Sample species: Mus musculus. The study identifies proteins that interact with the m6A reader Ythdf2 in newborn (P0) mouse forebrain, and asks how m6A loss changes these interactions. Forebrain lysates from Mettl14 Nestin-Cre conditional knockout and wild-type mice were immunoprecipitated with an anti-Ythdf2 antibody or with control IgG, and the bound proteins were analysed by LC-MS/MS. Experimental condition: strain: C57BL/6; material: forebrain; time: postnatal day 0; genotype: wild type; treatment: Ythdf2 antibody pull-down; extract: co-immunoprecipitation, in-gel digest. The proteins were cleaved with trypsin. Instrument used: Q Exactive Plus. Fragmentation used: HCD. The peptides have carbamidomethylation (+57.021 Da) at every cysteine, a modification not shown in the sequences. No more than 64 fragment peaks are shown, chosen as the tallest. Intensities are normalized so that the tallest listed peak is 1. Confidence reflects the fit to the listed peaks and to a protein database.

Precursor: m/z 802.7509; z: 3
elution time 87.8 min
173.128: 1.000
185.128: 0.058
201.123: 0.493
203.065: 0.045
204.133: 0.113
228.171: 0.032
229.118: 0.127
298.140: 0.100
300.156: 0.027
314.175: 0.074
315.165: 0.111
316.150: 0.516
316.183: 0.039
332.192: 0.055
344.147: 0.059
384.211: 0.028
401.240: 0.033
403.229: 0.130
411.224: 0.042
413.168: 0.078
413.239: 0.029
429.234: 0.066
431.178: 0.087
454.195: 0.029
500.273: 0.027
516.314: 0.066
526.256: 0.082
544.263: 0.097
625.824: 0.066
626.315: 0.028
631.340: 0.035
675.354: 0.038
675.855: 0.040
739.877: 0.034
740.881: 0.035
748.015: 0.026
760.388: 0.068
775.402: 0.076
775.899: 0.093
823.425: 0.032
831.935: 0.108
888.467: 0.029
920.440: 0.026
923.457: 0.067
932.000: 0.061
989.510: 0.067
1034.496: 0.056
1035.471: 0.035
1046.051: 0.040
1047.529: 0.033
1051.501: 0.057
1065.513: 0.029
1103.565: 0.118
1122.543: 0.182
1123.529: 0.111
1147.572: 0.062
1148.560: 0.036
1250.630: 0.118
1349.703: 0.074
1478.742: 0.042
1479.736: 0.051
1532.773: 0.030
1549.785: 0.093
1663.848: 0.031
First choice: no reliable match